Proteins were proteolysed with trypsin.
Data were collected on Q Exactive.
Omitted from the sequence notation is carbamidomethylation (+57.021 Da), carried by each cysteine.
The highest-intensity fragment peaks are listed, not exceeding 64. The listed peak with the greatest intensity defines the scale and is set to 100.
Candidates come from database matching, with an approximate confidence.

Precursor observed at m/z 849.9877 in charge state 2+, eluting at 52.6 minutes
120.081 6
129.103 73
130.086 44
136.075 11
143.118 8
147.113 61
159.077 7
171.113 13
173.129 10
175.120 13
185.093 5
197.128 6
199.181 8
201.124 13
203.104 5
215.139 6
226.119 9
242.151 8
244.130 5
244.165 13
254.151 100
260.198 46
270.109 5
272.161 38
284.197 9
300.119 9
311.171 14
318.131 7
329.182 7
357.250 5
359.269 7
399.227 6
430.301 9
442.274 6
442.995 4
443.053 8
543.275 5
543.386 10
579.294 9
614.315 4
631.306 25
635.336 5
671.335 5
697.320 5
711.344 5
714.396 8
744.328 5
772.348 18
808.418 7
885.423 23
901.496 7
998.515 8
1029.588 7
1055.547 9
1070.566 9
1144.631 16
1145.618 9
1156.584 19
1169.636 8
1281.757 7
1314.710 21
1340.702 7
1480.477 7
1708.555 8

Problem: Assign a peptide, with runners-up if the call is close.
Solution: ASIIGIDKENDLAVLK, probability 99%

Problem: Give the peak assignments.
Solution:
ion	m/z
b3-H2O	254.151
y1-H2O	129.103
y1	147.113
y2	260.198
y1-NH3	130.086
b3	272.161
y12	1314.710
b11	1156.584
y10	1144.631
a3	244.165
internal-SI	201.124
internal-IG	171.113
internal-SI-CO	173.129
y5	543.386
internal-IIG	284.197
y4	430.301
internal-IG-CO	143.118
y13(2+)	714.396
y8	901.496
b2	159.077
y9	1029.588
y3	359.269
b13	1340.702
b5	442.274
internal-DK	244.130
b12(2+)	635.336

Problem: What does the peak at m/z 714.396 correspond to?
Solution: m/z 714.396, ion y13(2+), the last 13 residues (IGIDKENDLAVLK), charge 2+.

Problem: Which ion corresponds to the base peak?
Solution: m/z 254.151 is assigned as b3-H2O, that is, the first 3 residues (ASI), charge 1+ after loss of water.

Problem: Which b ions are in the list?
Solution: b2, b3, b5, b11, b12 and b13.

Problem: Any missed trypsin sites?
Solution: The number of missed sites is 1: after K8.